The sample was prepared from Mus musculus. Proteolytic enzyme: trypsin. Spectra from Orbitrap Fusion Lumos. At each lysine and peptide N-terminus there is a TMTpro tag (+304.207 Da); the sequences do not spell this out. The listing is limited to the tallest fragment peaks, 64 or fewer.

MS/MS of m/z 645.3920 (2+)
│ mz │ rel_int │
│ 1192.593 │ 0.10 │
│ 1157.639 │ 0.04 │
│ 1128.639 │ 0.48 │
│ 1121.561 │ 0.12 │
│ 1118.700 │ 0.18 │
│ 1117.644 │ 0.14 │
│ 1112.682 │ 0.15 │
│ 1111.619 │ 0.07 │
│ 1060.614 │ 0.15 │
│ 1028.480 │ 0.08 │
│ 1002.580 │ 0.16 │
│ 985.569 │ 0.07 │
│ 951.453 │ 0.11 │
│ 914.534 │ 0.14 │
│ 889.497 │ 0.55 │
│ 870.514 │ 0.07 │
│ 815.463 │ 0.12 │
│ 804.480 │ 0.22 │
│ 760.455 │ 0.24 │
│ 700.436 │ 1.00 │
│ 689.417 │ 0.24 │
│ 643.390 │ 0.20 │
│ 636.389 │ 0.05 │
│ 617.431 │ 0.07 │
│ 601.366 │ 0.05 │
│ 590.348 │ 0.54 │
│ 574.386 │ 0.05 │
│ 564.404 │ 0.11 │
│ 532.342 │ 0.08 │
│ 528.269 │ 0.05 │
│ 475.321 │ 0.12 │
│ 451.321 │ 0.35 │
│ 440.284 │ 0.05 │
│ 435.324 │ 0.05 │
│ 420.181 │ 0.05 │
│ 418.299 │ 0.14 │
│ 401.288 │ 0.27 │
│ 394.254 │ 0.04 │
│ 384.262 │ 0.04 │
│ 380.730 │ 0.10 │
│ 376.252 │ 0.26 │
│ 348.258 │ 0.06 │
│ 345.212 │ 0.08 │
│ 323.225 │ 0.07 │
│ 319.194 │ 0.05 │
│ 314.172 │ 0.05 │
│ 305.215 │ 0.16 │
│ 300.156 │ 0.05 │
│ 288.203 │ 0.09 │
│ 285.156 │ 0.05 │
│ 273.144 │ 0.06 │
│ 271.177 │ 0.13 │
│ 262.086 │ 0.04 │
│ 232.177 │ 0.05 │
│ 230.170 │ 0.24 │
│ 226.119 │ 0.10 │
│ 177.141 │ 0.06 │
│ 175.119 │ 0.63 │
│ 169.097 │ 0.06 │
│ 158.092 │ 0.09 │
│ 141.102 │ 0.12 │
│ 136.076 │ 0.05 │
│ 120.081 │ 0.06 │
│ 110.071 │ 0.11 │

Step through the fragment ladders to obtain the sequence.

Precursor m/z = 645.3920, charge = 2+, neutral mass = 1288.769 Da.

Stepping through the y ions from the C-terminus, beginning from water plus a proton (19.018):
y1 175.119: +156.101 = R
y2 288.203: +113.084 = L/I
y3 401.288: +113.085 = L/I
y5 601.366: +200.078 = possibly A + E, or C + P (order not shown)
y6 700.436: +99.070 = V
y7 815.463: +115.027 = D
y8 914.534: +99.071 = V
Delta (MH+ - last y): 375.24 = A with the terminal +304.21

b ions, from the N-terminus, starting at a proton (1.007):
b1 376.252: +375.245 = A with the terminal +304.21
b2 475.321: +99.069 = V
b3 590.348: +115.027 = D
b4 689.417: +99.069 = V
b5 760.455: +71.038 = A
b6 889.497: +129.042 = E
b7 1002.580: +113.083 = L/I
Final b -> MH+ less water: 269.19 = possibly L/I + R (order not shown)

The spectrum matches AVDVAELLR, whose calculated mass is 1288.768 Da. Caveat: nothing in these steps tells L from I.

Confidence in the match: secure, 99%
Peak assignments:
* 175.119 = y1
* 288.203 = y2
* 401.288 = y3
* 601.366 = y5
* 700.436 = y6
* 815.463 = y7
* 914.534 = y8
* 376.252 = b1
* 475.321 = b2
* 590.348 = b3
* 689.417 = b4
* 760.455 = b5
* 889.497 = b6
* 1002.580 = b7
* 158.092 = y1-NH3
* 271.177 = y2-NH3
* 384.262 = y3-NH3
* 348.258 = a1
* 636.389 = parent-H2O^2
* 300.156 = int. VAE
* 314.172 = int. VDV
* 305.215 = tag ion